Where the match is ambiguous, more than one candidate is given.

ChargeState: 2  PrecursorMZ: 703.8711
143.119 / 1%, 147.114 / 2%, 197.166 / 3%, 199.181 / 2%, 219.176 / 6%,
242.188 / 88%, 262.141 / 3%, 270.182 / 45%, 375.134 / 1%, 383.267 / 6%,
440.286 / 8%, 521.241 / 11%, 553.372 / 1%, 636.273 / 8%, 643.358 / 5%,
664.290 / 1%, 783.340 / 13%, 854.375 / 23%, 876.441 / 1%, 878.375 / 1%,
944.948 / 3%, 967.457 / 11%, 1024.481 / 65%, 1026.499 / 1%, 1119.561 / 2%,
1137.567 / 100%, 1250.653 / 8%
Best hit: (+57.02)-VIIGLAFDC(+57.02)VDK 80%; alternatively something else 20%
Neutral mass: 1405.728 Da
Annotation:
* 147.114 = y(1)
* 242.188 = a(2)
* 262.141 = y(2)
* 270.182 = b(2)
* 375.134 = int DC(+57.02)V
* 383.267 = b(3)
* 440.286 = b(4)
* 521.241 = y(4)
* 553.372 = b(5)
* 636.273 = y(5)
* 783.340 = y(6)
* 854.375 = y(7)
* 967.457 = y(8)
* 1024.481 = y(9)
* 1119.561 = y(10)-H2O
* 1137.567 = y(10)
* 1250.653 = y(11)

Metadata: Taxon: Homo sapiens. The sample: material: laser-microdissected glomeruli (FFPE kidney biopsy); clinical group: dense deposit disease. Protease for the digest: trypsin.